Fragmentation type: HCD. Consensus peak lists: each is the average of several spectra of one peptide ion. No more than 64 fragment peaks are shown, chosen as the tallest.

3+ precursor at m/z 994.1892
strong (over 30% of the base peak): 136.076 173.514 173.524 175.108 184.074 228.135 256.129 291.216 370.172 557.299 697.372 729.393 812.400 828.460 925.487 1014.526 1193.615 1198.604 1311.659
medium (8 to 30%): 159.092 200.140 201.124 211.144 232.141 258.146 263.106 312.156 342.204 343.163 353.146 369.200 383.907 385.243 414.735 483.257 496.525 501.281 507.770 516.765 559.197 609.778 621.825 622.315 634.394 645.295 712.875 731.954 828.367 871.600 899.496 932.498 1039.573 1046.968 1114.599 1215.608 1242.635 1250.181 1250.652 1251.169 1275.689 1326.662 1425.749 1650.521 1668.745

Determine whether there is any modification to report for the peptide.
Yes, as follows: an iTRAQ 4-plex tag on the N-terminus and carbamidomethylation on C16.

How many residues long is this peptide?
A total of 25 residues.

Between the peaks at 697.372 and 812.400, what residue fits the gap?
A gap of 115.028 fits aspartate (D), residue mass 115.027.

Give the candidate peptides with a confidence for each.
[+144.1021]-ELNIDVADVESLLVQC[+57.0215]ILDNTIHGR, almost certain, 99%

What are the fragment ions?
232.14 [y2+ +GR], 369.20 [y3+ +H], 697.37 [y6+ +NTI], 812.40 [y7+ +D], 925.49 [y8+ +L], 1198.60 [y10+ +C[+57.0215]I], 1326.66 [y11+ +Q], 501.28 [b3+ +[+144.1021]-ELN], 729.39 [b5+ +ID], 828.46 [b6+ +V], 899.50 [b7+ +A], 1014.53 [b8+ +D], 1242.64 [b10+ +VE], 1311.66 [b11-H2O+], 342.20 [int. ILD], 343.16 [int. NID]

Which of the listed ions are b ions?
b3, b5, b6, b7, b8 and b10.

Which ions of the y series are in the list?
y2, y3, y6, y7, y8, y10 and y11.

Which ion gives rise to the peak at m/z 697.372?
The identity of the m/z 697.372 peak is y6+: the last 6 residues (NTIHGR), charge 1+.